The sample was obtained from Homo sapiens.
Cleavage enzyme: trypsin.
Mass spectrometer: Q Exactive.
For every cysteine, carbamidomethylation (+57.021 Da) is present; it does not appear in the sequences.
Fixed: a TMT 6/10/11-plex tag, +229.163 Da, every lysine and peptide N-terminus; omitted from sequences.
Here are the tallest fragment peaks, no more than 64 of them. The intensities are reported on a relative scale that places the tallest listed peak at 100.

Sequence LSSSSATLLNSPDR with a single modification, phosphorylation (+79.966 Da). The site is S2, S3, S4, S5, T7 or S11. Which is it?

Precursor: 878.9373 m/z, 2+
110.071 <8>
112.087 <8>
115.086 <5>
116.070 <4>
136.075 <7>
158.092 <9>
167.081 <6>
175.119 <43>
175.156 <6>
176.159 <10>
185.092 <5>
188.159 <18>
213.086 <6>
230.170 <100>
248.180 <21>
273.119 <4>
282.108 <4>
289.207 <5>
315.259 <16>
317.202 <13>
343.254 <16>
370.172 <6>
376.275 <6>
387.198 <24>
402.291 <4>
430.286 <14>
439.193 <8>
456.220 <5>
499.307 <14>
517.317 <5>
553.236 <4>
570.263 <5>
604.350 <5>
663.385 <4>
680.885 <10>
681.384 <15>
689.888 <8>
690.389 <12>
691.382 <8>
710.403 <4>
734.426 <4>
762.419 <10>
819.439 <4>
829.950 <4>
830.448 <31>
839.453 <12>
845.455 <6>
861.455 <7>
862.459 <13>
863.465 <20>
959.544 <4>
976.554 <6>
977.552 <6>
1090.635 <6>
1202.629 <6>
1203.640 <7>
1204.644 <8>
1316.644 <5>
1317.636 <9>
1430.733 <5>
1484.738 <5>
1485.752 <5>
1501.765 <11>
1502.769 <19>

Compatible with b7+ at 863.465 and b8+ at 976.554: S11. Not compatible: T7. The modification must be on S11, not on S5, to fit b5+ at 691.382, b6+ at 762.419 and b7+ at 863.465. For b5+ at 691.382, b6+ at 762.419 and b7+ at 863.465, S11 gives a match and placement on S4 gives none. Answer: S11 (LSSSSATLLNS(+79.97)PDR).

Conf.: confident
Labelled peaks: 112.09 -> imm R-NH3, 158.09 -> y1-NH3+, 175.12 -> y1+, 230.17 -> cleaved tag, 273.12 -> y2-NH3+, 315.26 -> a1+, 343.25 -> b1+, 370.17 -> y3-NH3+, 387.20 -> y3+, 402.29 -> a2+, 430.29 -> b2+, 439.19 -> y7-NH3++, 456.22 -> y4-H3PO4+, 499.31 -> b3-H2O+, 517.32 -> b3+, 570.26 -> y5-H3PO4+, 604.35 -> b4+, 663.39 -> a5+, 691.38 -> b5+, 734.43 -> a6+, 762.42 -> b6+, 829.95 -> parent-H3PO4++, 845.46 -> b7-H2O+, 863.47 -> b7+, 976.55 -> b8+, 977.55 -> b8+ 13C, 1316.64 -> y13-H3PO4+